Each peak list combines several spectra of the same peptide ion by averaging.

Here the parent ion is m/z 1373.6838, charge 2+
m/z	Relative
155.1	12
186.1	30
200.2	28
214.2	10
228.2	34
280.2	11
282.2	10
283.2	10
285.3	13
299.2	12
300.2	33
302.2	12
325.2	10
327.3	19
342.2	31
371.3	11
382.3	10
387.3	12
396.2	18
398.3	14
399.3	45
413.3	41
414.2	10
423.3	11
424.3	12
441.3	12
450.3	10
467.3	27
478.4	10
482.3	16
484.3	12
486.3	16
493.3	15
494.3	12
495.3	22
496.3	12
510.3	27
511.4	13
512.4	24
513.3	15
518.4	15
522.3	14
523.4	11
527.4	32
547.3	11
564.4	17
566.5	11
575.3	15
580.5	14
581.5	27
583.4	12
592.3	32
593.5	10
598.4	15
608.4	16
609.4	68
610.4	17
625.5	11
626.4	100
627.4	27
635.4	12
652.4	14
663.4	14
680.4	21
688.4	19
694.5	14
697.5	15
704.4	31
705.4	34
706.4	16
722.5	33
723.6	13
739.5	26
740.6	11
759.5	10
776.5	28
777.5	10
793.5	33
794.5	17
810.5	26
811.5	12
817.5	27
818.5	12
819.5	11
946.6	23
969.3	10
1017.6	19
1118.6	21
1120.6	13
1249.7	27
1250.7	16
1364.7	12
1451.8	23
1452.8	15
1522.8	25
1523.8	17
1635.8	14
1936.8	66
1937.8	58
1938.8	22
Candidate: NINANVIAPGFIASDMTAELGEELEK (0.99)
PTMs: none
Share of listed intensity explained: 53%
Bond coverage: 16 of 25
Interpreted peaks: a2 200.2; b2 228.2; b3-NH3 325.2; b3 342.2; y3-H2O 371.3; b4-NH3 396.2; b4 413.3; b4 13C 414.2; b5-NH3 510.3; y4 518.4; b5 527.4; a6 598.4; b6-H2O 608.4; b6-NH3 609.4; b6-NH3 13C 610.4; b6 626.4; b6 13C 627.4; y6 704.4; b7-NH3 722.5; b7-NH3 13C 723.6; b7 739.5; b7 13C 740.6; b8-NH3 793.5; b8-NH3 13C 794.5; b8 810.5; b8 13C 811.5; y7 817.5; y8 or b10-H2O 946.6; y18^2+ 969.3; y9 1017.6; y10 1118.6; y11 1249.7; y11 13C 1250.7; y13 1451.8; y13 13C 1452.8; y14 1522.8; y14 13C 1523.8; y15 1635.8; y18 1936.8; y18 13C 1937.8

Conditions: Species sampled: Zea mays. The fragmentation method was HCD. Fragment masses are of low resolution, good to about 0.5 m/z.